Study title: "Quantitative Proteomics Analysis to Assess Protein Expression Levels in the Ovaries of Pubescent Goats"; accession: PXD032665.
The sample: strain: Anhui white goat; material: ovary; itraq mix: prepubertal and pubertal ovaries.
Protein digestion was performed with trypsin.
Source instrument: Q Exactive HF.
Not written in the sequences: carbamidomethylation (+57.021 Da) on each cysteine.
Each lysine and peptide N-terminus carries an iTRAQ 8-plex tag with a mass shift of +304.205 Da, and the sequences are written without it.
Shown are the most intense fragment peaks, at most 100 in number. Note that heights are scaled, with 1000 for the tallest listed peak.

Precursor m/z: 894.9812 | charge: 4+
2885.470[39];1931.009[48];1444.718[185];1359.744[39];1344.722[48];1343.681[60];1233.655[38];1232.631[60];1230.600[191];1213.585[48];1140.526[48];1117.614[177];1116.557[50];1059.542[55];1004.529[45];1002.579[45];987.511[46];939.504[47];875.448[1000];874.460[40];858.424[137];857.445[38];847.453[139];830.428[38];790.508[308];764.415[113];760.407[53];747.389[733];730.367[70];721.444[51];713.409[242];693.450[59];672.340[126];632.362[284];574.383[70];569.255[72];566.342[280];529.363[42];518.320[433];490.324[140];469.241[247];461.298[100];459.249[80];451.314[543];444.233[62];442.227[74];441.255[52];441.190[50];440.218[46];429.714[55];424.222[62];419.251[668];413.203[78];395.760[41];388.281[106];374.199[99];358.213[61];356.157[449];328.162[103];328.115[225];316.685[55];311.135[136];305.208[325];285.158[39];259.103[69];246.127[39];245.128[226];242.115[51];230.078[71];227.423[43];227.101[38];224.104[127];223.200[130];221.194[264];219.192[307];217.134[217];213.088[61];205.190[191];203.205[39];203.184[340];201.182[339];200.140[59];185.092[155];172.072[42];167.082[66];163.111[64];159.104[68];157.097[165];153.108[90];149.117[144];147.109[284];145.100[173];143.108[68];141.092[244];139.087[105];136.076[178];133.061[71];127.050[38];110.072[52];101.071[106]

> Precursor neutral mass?
With 1.00728 as the proton mass, (m/z − 1.00728) × 4 = 3575.896 Da.

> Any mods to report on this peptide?
No.

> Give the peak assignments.
imm. Q (101.071) | imm. Y (136.076) | internal SGN (259.103) | tag ion (305.208) | internal PSGN (356.157) | internal LPF (358.213) | b1 (419.251) | y1 (451.314) | internal PSGNL (469.241) | a2 (490.324) | b2 (518.320) | y2 (566.342) | internal PDDIQ (569.255) | b3 (632.362) | y3 (713.409) | b4-NH3 (730.367) | b4 (747.389) | internal KPDD (760.407) | internal PFLK (790.508) | a5 (847.453) | b5-H2O (857.445) | b5-NH3 (858.424) | b5 (875.448) | y5-NH3 (987.511) | internal PFLKPD (1002.579) | y5 (1004.529) | b7 (1059.542) | b8 (1116.557) | y6 (1117.614) | b9 (1230.600) | y7 (1232.631) | b10 (1343.681) | y9 (1444.718)

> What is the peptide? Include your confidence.
NVNDQPSGNLPFLKPDDIQYFDK (prob. 0.99)

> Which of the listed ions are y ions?
y1, y2, y3, y5, y6, y7 and y9.

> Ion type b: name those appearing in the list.
b1, b2, b3, b4, b5, b7, b8, b9 and b10.